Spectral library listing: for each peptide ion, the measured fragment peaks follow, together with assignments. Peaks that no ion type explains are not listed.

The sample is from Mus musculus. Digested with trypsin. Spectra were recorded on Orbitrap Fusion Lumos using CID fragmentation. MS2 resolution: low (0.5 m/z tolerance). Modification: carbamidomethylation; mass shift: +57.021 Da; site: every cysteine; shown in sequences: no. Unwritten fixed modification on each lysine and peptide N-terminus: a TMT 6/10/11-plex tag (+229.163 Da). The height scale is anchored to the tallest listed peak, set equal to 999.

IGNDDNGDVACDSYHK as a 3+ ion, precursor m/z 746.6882
257.22 240 y2^2
376.23 612 y1
382.20 217 b2-H2O or y4^2
513.29 999 y2
514.42 459 y2 iso1
519.93 296 y6^2
555.16 258 y7^2
604.56 506 y8^2
629.27 327 b4
676.43 387 y3
738.16 541 b12^2
740.90 206 parent-H2O^3
763.52 255 y4
878.32 262 y5
932.25 545 b15^2
1030.23 735 b8
1031.36 532 b8 iso1
1038.25 202 y6
1129.27 485 b9
1200.40 357 b10
Confidence: 0.99

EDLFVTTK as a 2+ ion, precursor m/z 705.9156
359.01 122 b1
376.23 237 y1
474.10 999 b2
477.16 212 y2
578.29 460 y3
587.33 402 b3
677.41 433 y4
696.99 424 parent-H2O^2
734.24 442 b4
735.38 73 b4 iso1
824.40 368 y5
825.51 65 y5 iso1
833.38 342 b5
934.37 162 b6
937.45 705 y6
938.64 71 y6 iso1
1017.41 68 b7-H2O
1035.40 86 b7
1052.53 249 y7
Confidence: 0.99